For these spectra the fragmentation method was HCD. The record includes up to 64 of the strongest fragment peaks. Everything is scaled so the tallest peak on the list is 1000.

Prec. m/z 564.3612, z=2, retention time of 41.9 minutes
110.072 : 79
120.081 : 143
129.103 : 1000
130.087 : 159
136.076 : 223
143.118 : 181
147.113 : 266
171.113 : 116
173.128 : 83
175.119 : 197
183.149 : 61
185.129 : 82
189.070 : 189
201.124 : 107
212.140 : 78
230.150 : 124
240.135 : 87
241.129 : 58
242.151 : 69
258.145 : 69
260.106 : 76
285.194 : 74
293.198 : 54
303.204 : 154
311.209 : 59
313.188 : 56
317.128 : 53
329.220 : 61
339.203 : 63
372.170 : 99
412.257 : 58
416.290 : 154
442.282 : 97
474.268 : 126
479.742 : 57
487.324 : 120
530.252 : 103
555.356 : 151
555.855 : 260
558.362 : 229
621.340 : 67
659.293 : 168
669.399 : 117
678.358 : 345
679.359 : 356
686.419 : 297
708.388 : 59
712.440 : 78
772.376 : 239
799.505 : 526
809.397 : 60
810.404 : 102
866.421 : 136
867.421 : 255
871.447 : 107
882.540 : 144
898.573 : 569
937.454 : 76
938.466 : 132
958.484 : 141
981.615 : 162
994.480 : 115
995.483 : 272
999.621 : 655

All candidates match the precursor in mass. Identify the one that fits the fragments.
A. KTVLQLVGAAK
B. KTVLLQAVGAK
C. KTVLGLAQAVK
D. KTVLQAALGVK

KTVLQAALGVK, labeled D.

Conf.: 99%
Labelled peaks: y1-H2O+ (129.103), y1-NH3+ (130.087), int. LG-CO (143.118), y1+ (147.113), int. LG (171.113), int. TV-CO (173.128), int. AL (185.129), int. TV (201.124), b2-H2O+ (212.140), b2+ (230.150), int. LQ (242.151), y3-H2O+ (285.194), y3+ (303.204), b3-H2O+ (311.209), int. LQA (313.188), b3+ (329.220), int. VLQA (412.257), y4+ (416.290), y5+ (487.324), prec-H2O++ (555.356), prec-NH3++ (555.855), y6+ (558.362), y7-NH3+ (669.399), y7+ (686.419), b7+ (712.440), y8+ (799.505), b9+ (882.540), y9+ (898.573), b10+ (981.615), y10+ (999.621)